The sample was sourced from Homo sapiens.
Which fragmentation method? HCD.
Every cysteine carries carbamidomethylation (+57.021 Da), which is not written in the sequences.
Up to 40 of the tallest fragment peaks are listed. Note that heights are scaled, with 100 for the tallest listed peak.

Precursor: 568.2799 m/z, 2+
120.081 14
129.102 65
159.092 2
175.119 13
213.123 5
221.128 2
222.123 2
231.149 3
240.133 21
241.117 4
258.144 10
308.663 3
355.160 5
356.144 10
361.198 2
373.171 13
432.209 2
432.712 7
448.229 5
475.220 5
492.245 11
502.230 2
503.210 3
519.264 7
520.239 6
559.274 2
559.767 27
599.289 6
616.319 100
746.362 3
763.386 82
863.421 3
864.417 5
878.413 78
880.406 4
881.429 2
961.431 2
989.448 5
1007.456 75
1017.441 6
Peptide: KEDFPASWR
Probability: 0.99
Theoretical neutral mass: 1134.5458 Da; Precursor error: -0.5 ppm; Explained intensity: 81%; Bonds covered: 8 of 8; From protein: Bis(5'-adenosyl)-triphosphatase (FHIT, P49789); Protein positions: 122-130; Organism: Homo sapiens
Fragment matches:
120.081 → Imm-F
159.092 → Imm-W
175.119 → y1
240.133 → b2-H2O
241.117 → b2-NH3
258.144 → b2
308.663 → y5²⁺
355.160 → b3-H2O
356.144 → b3-NH3
361.198 → y2
373.171 → b3
448.229 → y3
492.245 → a4
502.230 → b4-H2O
503.210 → b4-NH3
519.264 → y4
520.239 → b4
559.274 → precursor-H2O²⁺
559.767 → precursor-NH3²⁺
616.319 → y5
746.362 → y6-NH3
763.386 → y6
878.413 → y7
961.431 → b8
989.448 → y8-H2O
1007.456 → y8